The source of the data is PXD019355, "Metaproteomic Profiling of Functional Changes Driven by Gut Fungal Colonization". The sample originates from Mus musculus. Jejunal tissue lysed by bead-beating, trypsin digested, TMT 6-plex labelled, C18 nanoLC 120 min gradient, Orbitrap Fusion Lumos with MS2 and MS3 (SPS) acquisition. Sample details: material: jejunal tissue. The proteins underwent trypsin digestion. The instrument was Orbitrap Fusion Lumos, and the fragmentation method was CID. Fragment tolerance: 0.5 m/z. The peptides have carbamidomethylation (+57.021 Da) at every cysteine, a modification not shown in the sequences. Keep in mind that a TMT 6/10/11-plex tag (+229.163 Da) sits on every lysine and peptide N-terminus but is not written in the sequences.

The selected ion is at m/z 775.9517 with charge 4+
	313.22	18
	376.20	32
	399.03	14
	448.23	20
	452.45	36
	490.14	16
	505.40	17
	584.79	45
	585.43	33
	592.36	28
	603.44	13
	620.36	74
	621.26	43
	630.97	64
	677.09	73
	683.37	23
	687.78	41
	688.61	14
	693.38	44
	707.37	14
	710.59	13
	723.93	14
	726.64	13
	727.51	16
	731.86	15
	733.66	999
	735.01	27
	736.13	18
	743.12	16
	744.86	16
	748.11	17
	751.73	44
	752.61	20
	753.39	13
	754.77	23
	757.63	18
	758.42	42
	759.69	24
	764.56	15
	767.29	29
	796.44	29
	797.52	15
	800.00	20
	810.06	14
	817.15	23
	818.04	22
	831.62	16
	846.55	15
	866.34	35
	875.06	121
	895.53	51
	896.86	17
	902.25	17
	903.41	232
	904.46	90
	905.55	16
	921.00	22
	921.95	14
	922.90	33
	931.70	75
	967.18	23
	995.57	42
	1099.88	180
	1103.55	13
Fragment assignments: 376.20 y1 +K, 592.36 y3 +SE, 693.38 y4 +T, 903.41 y6 +PI, 630.97 y7++ +K, 875.06 y11++, 931.70 y12++ +I, 967.18 y13++ +A, 995.57 y14++ +G, 683.37 b4, 796.44 b5 +I, 895.53 b6 +V, 677.09 b11++, 800.00 b13++ +DM, 921.00 b15++ +QN, 1099.88 b16++ +K, 797.52 b5 isotope, 904.46 y6 isotope
Possible identities: {"LNIIIVSEGAIDMQNKPITSEK": "high, 99%"}
PTMs: only the fixed ones | Chemical formula: C129[13C]12H241N30[15N]3O41S | Theoretical neutral mass: 3099.7822 Da | Explained intensity: 37% | Backbone bonds with an ion: 13 of 21 | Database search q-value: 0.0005 | Protein: ATP-dependent 6-phosphofructokinase, platelet type (Pfkp, Q9WUA3) | Position in protein: 265-286 | Precursor neutral mass: 3099.778 Da | Residues the ladder does not order: L1-I4, S7-E8, D12-M13, Q14-N15, P17-I18, S20-E21